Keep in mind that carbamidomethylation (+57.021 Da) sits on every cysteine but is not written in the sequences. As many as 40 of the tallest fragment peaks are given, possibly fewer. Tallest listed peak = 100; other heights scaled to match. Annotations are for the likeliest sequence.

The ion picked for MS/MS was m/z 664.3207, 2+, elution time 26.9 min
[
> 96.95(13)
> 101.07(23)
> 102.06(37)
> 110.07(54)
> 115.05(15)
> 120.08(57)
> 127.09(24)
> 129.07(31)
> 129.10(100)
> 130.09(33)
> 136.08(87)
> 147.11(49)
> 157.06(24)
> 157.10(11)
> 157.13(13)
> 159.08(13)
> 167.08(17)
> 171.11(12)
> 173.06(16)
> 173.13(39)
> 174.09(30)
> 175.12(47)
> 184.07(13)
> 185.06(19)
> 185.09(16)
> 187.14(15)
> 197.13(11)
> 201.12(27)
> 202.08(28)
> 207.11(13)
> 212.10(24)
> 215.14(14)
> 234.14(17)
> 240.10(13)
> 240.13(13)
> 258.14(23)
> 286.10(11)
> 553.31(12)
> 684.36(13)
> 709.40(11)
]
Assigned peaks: imm E (102.06) | y1-H2O (129.10) | y1-NH3 (130.09) | imm Y (136.08) | y1 (147.11) | a2 (174.09) | b2-H2O (184.07) | b2-NH3 (185.06) | b2 (202.08) | y2-H2O (258.14)
Shortlist:
- NSADTSIYSIEK | possible
Precursor neutral mass: 1326.627 Da

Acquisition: The peptides result from digestion with trypsin. MS2 fragmentation method: HCD.